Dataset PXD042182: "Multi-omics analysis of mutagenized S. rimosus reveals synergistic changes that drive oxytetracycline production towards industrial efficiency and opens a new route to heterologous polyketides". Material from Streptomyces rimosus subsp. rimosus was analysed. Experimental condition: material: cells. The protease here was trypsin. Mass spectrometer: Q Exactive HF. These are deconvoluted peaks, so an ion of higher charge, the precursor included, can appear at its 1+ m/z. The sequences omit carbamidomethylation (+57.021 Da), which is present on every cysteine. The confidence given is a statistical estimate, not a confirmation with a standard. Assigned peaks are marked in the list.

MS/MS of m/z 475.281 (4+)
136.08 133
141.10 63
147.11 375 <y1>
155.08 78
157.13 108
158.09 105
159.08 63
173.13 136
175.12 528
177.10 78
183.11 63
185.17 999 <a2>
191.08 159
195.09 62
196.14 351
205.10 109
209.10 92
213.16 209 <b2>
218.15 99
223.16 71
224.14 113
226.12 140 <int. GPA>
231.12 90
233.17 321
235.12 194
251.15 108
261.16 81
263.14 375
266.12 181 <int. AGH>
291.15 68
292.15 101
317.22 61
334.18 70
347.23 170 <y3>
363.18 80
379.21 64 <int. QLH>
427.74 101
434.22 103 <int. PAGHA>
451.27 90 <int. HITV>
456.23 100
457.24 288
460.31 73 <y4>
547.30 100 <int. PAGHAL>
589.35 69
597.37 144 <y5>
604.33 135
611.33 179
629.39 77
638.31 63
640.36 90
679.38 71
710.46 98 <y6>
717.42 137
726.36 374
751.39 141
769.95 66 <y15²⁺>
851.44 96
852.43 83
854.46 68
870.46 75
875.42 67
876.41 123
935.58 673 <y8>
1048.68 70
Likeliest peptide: VIFGPAGHALPQLHITVK - fairly high, 90%
Molecular formula: C90H144N24O21
Calculated monoisotopic mass: 1897.0938 Da
Matched intensity: 35%
Bond coverage: 8 of 17
Measured neutral mass: 1897.095 Da